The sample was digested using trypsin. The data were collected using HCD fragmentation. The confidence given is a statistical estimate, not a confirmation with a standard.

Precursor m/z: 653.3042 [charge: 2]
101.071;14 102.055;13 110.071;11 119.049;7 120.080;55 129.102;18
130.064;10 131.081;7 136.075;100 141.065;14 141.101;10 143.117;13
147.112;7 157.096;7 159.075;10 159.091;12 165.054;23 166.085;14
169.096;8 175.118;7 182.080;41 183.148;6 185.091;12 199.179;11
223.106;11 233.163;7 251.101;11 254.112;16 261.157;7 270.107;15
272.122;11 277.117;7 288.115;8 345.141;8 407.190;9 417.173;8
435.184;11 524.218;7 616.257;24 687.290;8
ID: GTEFLAAPSSYY
Confidence: 99%
Elemental formula: C61H84N12O20; Precursor mass error: +1.0 ppm; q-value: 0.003; Termini: one end was not made by the enzyme; Residues the ladder does not order: G1-T2, L5-A6, P8-S10
Assigned peaks: 102.055 is imm(E); 120.080 is imm(F); 131.081 is a(2); 136.075 is imm(Y); 141.065 is b(2)-H2O; 141.101 is internal AP-CO; 157.096 is internal PS-CO; 159.075 is b(2); 169.096 is internal AP; 182.080 is y(1); 185.091 is internal PS; 223.106 is internal SY-CO; 233.163 is internal FL-CO; 251.101 is internal SY; 254.112 is internal PSS-H2O; 261.157 is internal FL; 270.107 is b(3)-H2O; 272.122 is internal PSS; 277.117 is internal EF; 288.115 is b(3); 345.141 is y(2); 407.190 is a(4); 417.173 is b(4)-H2O; 435.184 is b(4); 616.257 is y(5); 687.290 is y(6)